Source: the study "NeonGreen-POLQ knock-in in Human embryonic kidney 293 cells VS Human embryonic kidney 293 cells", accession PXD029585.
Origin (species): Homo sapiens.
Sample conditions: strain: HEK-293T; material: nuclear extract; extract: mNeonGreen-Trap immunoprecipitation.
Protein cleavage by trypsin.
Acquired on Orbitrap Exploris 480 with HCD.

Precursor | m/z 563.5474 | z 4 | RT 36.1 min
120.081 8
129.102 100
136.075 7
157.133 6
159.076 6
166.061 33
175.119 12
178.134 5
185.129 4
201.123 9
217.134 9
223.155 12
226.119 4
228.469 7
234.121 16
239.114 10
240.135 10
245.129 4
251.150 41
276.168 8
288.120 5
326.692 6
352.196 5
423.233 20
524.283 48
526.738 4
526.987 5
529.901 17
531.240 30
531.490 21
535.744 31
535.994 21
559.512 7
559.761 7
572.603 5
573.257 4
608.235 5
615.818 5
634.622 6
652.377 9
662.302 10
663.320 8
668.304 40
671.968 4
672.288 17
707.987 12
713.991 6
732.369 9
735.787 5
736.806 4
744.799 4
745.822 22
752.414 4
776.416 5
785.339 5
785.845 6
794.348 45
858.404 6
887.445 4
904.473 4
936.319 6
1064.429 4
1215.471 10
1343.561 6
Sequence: GQHTLKSPPSQSVQLNDSLSK
Probability correct: 60%
Lower-ranked matches: something unlisted (40%)
Precursor neutral mass: 2250.160 Da
Fragment ions:
  129.102 y1-H2O
  663.320 y6
  776.416 y7
  615.818 b12-H2O²⁺
  904.473 y8
  887.445 y8-NH3
  752.414 b7